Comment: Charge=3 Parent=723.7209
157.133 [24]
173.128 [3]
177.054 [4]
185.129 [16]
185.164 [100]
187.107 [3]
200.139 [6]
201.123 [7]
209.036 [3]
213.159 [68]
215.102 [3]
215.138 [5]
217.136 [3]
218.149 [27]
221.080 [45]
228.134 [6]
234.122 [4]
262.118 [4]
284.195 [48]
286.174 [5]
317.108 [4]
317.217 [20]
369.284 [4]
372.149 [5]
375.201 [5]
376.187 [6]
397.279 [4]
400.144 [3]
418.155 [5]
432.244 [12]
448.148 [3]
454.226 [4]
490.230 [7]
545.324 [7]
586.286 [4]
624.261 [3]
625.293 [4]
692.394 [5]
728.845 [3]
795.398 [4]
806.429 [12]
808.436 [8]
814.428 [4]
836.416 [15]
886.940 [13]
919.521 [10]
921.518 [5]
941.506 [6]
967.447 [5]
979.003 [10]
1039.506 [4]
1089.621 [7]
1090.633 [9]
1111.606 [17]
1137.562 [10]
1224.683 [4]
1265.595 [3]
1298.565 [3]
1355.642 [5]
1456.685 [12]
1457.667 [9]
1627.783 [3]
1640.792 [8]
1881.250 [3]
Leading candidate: VIAITGGSDMIGILNFLDVAK plus a sodium ion in place of a proton (+21.982 Da), site not determined, probability 90%
Source protein: Signal transduction response regulator, receiver domain (NITMOv2_0172, A0A0K2G7M4) | Position in protein: 76-96 | Precursor neutral mass: 2168.141 Da
Peaks accounted for:
  218.149 y2
  317.217 y3
  432.244 y4
  545.324 y5
  692.394 y6
  806.429 y7
  919.521 y8
  1089.621 y10
  886.940 y17++
  979.003 y19++
  213.159 b2
  284.195 b3
  397.279 b4
  836.416 b9
  967.447 b10
  1137.562 b12
  200.139 y2-H2O
  201.123 y2-NH3
  185.164 a2
  369.284 a4
  157.133 int. IA-CO
  185.129 int. IA
  187.107 int. DV-CO
  215.102 int. DV
  215.138 int. IT
  228.134 int. LN
  234.122 int. NF-CO
  262.118 int. NF
  286.174 int. AIT
  375.201 int. LNF
  376.187 int. FLD
  490.230 int. NFLD
  1090.633 y10 13C

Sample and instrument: The sample under study is from Nitrospira moscoviensis. The sample: run type: fraction series; strain: M-1; genome: NZ_CP011801.1; material: cells; medium: NOB mineral salts medium with nitrite; setting: membrane bioreactor, steady state; extract: soluble protein fraction, high pH reversed-phase fractionated; fraction: high pH fraction 2. The peptides result from digestion with trypsin. MS instrument: Q Exactive.